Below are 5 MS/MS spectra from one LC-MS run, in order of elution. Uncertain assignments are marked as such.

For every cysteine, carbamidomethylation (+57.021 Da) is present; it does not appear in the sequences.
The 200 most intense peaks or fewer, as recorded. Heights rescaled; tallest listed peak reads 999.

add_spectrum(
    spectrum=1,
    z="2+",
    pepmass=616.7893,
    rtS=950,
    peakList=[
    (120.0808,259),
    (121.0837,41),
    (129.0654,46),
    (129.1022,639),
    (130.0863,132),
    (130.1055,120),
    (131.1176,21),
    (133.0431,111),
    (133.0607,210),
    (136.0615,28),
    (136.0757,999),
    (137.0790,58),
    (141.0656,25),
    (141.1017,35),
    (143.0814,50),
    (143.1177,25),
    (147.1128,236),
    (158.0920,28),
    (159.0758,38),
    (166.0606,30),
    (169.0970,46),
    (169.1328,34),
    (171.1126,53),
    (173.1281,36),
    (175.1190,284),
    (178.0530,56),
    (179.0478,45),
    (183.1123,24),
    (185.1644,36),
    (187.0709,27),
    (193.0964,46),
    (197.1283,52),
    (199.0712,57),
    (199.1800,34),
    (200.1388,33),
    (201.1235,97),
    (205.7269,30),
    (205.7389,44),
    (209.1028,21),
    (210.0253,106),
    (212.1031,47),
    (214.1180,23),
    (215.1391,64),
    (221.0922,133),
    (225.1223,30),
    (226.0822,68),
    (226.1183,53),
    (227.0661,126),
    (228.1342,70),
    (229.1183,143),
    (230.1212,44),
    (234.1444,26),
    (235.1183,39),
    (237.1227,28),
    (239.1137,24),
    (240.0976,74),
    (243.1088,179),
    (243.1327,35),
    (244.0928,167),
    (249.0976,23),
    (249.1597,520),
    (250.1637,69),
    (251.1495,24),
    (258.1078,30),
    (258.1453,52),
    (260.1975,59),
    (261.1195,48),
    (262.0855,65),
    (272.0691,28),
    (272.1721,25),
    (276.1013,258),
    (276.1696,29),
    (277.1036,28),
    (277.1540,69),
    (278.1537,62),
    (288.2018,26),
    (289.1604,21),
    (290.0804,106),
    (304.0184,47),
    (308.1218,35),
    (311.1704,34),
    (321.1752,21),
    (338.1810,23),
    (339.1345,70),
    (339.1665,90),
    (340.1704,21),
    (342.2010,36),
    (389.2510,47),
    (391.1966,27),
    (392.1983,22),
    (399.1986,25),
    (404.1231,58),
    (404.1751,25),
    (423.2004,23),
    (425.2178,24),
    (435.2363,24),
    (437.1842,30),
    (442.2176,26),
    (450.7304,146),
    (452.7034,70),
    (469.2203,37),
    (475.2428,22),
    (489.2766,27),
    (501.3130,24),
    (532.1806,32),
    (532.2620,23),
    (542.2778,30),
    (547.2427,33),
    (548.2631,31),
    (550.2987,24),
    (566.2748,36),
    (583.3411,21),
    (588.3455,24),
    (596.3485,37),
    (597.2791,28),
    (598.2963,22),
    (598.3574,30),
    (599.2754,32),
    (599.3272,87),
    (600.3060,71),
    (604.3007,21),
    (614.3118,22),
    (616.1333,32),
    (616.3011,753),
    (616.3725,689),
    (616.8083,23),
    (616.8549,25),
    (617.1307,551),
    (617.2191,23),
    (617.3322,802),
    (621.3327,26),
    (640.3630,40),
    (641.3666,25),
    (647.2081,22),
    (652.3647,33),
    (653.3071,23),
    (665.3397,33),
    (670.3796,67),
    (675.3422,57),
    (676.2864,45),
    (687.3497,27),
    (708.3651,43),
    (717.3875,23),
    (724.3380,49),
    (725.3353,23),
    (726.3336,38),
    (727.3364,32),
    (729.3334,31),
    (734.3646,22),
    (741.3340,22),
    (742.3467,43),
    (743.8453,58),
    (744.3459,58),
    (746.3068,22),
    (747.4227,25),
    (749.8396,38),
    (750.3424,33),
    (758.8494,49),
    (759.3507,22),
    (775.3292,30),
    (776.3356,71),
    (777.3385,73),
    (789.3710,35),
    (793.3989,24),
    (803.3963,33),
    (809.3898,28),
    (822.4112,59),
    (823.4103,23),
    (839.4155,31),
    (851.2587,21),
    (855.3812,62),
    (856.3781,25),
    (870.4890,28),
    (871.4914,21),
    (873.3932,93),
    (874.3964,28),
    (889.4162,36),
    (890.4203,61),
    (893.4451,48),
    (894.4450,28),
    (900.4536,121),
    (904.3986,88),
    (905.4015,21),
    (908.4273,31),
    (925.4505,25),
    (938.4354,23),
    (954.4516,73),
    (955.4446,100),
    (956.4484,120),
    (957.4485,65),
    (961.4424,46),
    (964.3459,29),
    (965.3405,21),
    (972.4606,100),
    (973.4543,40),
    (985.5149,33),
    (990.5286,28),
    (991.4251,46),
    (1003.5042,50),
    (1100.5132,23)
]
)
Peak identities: y1 = 133.06, Imm-Y = 136.08, Imm-Y M+1 = 137.08, a2 = 193.10, b2 = 221.09, y2-H2O = 243.11, y2-NH3 = 244.09, y2 = 261.12, b3 = 308.12, internal VHT = 338.18, internal PVHT = 435.24, internal VHTM = 469.22, internal PVHTM = 566.27, internal PVHTMV = 665.34, b7-H2O = 724.34, b7-H2O M+1 = 725.34, y6 = 729.33, b7 = 742.35, b8-H2O = 855.38, b8-H2O M+1 = 856.38, b8 = 873.39, b8 M+1 = 874.40, y8-NH3 = 908.43, y8 = 925.45, b9-H2O = 954.45, b9 = 972.46, b10 = 1100.51
Peptide call: YGSPVHTMVQN (80%)

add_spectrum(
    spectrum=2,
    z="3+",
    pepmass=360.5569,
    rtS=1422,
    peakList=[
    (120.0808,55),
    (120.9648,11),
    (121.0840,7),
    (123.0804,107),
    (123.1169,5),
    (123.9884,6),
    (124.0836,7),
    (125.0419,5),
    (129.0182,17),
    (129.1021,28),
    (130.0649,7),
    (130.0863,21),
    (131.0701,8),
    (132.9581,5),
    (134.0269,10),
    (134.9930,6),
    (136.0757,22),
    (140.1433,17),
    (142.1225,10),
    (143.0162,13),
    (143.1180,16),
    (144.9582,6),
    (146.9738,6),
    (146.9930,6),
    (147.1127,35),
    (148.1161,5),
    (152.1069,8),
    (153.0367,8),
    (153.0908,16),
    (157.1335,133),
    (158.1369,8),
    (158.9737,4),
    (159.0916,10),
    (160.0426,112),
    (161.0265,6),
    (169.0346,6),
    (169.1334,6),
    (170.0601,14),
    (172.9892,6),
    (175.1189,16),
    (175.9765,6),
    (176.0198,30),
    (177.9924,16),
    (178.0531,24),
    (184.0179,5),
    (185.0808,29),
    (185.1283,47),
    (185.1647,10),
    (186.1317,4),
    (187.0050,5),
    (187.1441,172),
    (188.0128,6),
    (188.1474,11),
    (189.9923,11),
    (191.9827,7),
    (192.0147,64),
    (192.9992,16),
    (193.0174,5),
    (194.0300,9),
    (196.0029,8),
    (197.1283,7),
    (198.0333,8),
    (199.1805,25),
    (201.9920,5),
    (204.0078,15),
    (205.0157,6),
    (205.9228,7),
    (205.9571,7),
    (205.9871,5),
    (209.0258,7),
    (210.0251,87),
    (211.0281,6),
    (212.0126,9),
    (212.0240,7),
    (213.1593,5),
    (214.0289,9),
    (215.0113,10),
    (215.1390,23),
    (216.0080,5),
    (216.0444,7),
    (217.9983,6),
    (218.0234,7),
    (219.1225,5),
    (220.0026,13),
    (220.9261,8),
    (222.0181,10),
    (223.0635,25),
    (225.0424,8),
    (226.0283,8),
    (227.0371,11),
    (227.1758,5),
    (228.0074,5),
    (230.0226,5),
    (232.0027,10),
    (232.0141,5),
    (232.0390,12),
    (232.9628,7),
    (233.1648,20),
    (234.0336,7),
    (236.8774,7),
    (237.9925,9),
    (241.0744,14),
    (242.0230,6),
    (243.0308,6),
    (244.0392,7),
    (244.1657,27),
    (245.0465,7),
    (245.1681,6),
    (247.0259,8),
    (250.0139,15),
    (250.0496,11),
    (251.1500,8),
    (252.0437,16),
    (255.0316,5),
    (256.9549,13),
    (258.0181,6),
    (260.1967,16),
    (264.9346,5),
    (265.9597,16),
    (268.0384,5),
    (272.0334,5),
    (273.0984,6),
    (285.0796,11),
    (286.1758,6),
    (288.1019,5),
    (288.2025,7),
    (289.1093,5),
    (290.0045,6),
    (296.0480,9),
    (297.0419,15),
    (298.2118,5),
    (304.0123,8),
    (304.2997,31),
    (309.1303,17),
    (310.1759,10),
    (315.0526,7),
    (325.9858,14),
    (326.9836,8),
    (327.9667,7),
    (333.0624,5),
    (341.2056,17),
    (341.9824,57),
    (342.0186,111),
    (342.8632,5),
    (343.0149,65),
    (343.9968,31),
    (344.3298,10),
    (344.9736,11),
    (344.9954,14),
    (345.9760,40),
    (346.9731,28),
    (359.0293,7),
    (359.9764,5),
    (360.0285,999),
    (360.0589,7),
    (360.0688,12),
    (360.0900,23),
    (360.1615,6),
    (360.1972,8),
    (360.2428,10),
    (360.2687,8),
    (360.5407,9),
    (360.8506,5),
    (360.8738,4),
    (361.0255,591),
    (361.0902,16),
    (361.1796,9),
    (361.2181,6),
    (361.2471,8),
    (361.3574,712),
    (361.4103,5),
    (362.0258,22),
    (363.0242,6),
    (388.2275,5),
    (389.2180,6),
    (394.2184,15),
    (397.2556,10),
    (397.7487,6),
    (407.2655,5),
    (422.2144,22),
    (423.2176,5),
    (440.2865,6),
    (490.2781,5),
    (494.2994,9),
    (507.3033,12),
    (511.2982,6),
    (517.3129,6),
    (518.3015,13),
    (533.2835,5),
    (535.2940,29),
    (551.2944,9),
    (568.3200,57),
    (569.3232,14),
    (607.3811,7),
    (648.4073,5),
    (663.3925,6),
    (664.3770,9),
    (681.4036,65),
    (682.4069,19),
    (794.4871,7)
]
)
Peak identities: y1-H2O = 129.10, y1-NH3 = 130.09, y1 = 147.11, y1 M+1 = 148.12, a2 = 187.14, a2 M+1 = 188.15, b2-H2O = 197.13, b2 = 215.14, y2 = 260.20, b3 = 286.18, y6^2+ = 341.21, y3 = 397.26, y7^2+ = 397.75, y4 = 511.30, y5-NH3 = 551.29, y5 = 568.32, y5 M+1 = 569.32, y6-NH3 = 664.38, y6 = 681.40, y6 M+1 = 682.41, y7 = 794.49
Peptide call: TLALLGNHLK (95%)

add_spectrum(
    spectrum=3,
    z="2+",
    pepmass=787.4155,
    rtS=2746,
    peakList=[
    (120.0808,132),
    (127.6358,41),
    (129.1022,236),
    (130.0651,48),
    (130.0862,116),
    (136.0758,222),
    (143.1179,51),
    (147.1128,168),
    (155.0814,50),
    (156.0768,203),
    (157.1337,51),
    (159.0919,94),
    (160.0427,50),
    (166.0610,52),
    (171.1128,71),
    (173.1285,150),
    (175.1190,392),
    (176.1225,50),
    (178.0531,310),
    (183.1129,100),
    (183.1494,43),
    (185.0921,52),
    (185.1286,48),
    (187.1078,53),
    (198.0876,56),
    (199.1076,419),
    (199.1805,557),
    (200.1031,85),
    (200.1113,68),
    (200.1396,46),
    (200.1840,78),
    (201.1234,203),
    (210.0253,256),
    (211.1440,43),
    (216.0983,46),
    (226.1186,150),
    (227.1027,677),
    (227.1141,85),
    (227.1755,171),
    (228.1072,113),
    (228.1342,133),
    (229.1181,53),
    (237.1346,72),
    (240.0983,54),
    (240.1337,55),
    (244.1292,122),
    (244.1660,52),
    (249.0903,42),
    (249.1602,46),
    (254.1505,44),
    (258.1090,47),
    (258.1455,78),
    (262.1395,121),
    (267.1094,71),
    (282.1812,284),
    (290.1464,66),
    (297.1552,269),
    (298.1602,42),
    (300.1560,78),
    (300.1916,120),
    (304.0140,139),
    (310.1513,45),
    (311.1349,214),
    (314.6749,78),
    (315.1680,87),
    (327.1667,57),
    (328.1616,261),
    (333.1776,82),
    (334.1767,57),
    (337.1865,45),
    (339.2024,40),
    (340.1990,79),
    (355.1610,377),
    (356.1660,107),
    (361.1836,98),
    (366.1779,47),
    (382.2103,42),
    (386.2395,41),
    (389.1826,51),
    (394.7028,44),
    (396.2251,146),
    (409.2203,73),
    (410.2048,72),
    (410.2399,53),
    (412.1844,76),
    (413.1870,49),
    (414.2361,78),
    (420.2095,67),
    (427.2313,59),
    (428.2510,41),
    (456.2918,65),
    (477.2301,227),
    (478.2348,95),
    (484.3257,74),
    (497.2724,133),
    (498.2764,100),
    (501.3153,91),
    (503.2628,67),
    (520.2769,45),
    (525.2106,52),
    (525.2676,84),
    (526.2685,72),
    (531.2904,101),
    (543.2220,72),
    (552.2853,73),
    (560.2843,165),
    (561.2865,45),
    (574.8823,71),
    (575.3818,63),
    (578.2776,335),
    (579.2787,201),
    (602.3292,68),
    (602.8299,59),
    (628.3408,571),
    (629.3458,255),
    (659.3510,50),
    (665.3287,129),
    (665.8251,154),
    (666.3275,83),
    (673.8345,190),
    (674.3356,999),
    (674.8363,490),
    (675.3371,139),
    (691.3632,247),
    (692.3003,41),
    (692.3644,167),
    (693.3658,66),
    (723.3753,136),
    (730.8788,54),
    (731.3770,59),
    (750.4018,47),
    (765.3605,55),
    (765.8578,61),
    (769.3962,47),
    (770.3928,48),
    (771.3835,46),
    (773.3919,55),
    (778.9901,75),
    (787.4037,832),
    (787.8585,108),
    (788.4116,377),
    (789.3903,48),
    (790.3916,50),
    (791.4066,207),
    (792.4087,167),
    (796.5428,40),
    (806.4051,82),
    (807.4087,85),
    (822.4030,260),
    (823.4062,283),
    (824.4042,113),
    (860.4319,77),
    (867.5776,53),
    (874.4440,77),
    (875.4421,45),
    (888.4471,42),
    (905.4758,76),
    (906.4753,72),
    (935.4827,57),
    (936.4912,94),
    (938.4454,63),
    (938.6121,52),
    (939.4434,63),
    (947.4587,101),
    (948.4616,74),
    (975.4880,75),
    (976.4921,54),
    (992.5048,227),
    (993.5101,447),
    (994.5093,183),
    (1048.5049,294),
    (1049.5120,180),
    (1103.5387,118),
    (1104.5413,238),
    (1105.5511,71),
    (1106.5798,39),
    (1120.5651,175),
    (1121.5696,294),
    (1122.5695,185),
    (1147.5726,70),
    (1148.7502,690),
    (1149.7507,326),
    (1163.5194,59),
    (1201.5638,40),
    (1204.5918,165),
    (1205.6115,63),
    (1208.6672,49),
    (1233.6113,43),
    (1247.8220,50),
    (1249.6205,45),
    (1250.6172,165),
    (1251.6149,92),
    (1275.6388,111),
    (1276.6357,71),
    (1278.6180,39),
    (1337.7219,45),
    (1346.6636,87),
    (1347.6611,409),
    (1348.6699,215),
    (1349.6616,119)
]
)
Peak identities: y1-H2O = 129.10, y1-NH3 = 130.09, y1 = 147.11, internal GSA-H2O = 198.09, a2 = 199.18, internal GSA = 216.10, b2 = 227.18, y2-H2O = 244.13, y2 = 262.14, y3-H2O = 315.17, y3 = 333.18, internal PEQ = 355.16, internal PEQ M+1 = 356.17, internal PEQG = 412.18, y4 = 420.21, y5 = 477.23, y5 M+1 = 478.23, internal PEQGL = 525.27, internal PEQGL M+1 = 526.27, y6 = 578.28, y6 M+1 = 579.28, y13^2+ = 673.83, y7-NH3 = 674.34, y7-NH3 M+1 = 675.34, y7 = 691.36, y7 M+1 = 692.36, y7 M+2 = 693.37, y8 = 822.40, y8 M+1 = 823.41, y8 M+2 = 824.40, y9 = 935.48, y9 M+1 = 936.49, y10-NH3 = 975.49, y10-NH3 M+1 = 976.49, y10 = 992.50, y10 M+1 = 993.51, y10 M+2 = 994.51, y11-NH3 = 1103.54, y11-NH3 M+1 = 1104.54, y11-NH3 M+2 = 1105.55, y11 = 1120.57, y11 M+1 = 1121.57, y11 M+2 = 1122.57, y12 = 1249.62, y12 M+1 = 1250.62, y12 M+2 = 1251.61, y13 = 1346.66, y13 M+1 = 1347.66, y13 M+2 = 1348.67, y13 M+3 = 1349.66
Peptide call: ILPEQGLMLTGSADK as its M+1 isotope (75%); alternatively ILPEQ(+0.98)GLMLTGSADK (10%)
Either deamidation, or the instrument picked a heavier isotope.

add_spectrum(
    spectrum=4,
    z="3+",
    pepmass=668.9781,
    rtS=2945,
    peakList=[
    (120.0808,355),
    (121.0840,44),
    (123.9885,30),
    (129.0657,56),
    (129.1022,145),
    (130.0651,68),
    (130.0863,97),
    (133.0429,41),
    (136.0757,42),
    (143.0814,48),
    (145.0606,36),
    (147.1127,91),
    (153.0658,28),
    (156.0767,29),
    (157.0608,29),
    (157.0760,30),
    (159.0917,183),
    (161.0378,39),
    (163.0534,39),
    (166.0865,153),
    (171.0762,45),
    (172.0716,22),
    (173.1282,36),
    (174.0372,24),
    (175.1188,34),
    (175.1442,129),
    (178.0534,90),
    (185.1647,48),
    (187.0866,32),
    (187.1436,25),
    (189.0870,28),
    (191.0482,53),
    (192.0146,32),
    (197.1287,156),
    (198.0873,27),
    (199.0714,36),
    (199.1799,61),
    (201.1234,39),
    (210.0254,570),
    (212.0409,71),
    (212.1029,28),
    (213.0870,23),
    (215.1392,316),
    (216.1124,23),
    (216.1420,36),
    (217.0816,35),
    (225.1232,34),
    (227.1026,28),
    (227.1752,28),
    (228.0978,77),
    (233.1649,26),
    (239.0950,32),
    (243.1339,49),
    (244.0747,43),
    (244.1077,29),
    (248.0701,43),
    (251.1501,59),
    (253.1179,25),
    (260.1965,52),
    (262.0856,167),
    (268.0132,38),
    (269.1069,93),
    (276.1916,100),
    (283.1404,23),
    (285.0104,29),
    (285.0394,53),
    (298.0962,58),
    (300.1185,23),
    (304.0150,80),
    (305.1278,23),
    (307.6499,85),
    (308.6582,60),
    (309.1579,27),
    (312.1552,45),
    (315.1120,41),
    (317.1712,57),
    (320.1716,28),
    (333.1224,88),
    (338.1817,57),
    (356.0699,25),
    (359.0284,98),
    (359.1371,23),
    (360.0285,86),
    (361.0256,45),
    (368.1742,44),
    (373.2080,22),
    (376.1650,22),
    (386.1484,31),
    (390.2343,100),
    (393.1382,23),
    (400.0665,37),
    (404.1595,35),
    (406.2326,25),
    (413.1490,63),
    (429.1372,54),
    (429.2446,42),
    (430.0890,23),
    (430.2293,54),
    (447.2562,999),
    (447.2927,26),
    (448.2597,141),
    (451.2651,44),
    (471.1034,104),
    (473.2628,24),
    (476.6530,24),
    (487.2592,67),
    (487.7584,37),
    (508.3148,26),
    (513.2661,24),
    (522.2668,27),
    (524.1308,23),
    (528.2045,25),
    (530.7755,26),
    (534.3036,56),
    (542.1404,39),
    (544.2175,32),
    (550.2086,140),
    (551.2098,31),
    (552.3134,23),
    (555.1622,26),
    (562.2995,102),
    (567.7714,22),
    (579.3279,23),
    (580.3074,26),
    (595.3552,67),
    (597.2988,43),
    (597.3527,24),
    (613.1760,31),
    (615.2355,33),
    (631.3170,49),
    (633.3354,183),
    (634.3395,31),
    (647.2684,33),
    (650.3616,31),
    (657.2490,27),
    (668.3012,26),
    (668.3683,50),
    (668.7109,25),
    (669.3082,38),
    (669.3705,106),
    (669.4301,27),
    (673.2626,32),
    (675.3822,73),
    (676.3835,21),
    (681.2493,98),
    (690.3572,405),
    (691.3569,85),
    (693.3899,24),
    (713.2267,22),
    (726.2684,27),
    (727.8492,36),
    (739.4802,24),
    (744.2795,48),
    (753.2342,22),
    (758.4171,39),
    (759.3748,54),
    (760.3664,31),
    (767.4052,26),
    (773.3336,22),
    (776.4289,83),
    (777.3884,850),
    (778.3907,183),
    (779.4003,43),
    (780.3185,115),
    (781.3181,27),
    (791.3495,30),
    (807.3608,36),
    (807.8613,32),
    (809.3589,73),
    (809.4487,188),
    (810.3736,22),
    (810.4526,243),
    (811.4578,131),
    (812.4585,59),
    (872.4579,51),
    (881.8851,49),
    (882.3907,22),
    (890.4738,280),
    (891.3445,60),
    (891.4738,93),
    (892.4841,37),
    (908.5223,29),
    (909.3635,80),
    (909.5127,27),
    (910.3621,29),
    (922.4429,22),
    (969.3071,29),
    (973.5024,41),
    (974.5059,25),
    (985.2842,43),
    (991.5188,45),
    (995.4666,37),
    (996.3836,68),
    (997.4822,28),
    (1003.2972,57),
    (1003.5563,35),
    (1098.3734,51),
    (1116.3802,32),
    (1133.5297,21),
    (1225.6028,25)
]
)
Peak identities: Imm-F = 120.08, Imm-F M+1 = 121.08, Imm-C(cam) = 133.04, y1 = 166.09, a2 = 215.14, a2 M+1 = 216.14, b2-H2O = 225.12, b2 = 243.13, y2 = 253.12, b3-H2O = 312.16, internal SIH-H2O = 320.17, internal SIH = 338.18, internal VMH = 368.17, y3 = 413.15, internal MHC = 429.14, internal LTNT = 430.23, internal ISIH = 451.27, internal VMHC = 528.20, y4 = 550.21, y4 M+1 = 551.21, a5 = 552.31, b5-H2O = 562.30, b5 = 580.31, b6-H2O = 675.38, b6-H2O M+1 = 676.38, y5 = 681.25, b6 = 693.39, y13-NH3^2+ = 773.33, b7-H2O = 776.43, y6 = 780.32, y6 M+1 = 781.32, b8-H2O = 890.47, y7-H2O = 891.34, b8-H2O M+1 = 891.47, b8-H2O M+2 = 892.48, y7 = 909.36, y7 M+1 = 910.36, b9-H2O = 991.52, y8 = 996.38, b11 = 1225.60
Peptide call: EISIHLTNTSEVMHCSF (99%)

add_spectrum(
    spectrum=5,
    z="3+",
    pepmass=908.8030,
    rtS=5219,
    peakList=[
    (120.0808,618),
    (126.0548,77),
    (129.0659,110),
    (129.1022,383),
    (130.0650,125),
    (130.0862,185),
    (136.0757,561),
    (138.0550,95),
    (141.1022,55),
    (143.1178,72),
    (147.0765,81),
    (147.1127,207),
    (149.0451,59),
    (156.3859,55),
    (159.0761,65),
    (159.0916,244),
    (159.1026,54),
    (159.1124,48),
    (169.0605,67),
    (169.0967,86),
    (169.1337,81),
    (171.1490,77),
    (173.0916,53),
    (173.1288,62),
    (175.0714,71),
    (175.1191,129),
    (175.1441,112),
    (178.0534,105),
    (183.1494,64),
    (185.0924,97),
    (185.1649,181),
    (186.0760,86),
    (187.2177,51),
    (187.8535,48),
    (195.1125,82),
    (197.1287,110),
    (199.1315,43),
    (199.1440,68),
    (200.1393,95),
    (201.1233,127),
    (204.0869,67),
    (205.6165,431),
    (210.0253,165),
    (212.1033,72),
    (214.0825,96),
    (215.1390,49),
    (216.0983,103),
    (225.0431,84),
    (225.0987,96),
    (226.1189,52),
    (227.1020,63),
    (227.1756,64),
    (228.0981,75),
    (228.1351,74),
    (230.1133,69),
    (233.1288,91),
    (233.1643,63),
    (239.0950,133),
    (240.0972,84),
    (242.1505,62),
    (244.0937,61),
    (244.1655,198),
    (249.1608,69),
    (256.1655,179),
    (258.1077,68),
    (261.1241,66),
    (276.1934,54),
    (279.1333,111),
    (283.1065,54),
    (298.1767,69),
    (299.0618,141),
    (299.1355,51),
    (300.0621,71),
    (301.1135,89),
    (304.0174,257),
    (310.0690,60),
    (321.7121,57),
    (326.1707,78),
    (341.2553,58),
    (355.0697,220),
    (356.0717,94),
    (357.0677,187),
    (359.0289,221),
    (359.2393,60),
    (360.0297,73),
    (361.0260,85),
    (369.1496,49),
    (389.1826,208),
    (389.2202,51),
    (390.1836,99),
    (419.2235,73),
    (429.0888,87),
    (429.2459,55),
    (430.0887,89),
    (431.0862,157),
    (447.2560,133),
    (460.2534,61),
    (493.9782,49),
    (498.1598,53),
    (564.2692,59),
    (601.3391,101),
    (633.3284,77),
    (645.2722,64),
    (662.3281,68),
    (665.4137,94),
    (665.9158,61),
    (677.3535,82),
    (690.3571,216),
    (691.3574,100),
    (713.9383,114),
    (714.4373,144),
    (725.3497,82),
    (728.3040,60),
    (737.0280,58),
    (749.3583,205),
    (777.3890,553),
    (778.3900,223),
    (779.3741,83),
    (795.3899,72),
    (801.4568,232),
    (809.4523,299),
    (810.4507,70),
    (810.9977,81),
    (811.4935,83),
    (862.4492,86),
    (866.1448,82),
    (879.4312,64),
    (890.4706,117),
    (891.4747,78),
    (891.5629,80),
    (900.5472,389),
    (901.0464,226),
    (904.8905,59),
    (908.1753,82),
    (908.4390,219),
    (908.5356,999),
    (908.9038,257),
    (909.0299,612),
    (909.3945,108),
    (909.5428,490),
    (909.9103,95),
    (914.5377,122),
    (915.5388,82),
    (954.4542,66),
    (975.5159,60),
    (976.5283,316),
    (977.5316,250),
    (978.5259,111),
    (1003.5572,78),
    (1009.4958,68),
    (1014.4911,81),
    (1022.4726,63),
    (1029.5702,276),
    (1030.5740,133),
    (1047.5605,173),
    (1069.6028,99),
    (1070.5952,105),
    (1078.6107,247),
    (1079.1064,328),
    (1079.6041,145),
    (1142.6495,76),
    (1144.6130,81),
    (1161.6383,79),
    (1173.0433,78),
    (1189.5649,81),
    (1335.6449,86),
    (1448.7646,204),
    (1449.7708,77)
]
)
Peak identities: Imm-Y = 136.08, y1 = 175.12, a2 = 249.16, y3 = 359.24, b5 = 564.27, y5 = 601.34, b6 = 677.35, y6 = 714.44, y7 = 801.46, y8 = 914.54, y8 M+1 = 915.54, y9 = 1029.57, y9 M+1 = 1030.57, y10 = 1142.65
Peptide call: YLSEALQEACSLTNLDLSINQIAR as its M+2 isotope (90%)

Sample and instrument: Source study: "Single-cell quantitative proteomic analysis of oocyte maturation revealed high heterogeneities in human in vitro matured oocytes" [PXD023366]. Derived from Homo sapiens. Single oocytes lysed in RapiGest, reduced with DTT, alkylated with iodoacetamide, digested with trypsin, desalted on StageTips; label-free LC-MS/MS on a Q Exactive HF. Experimental condition: material: oocyte (single cell); time: germinal vesicle stage; treatment: none (immature). Enzymatic digestion was performed using trypsin. Fragment spectra were generated by HCD and measured on Q Exactive HF.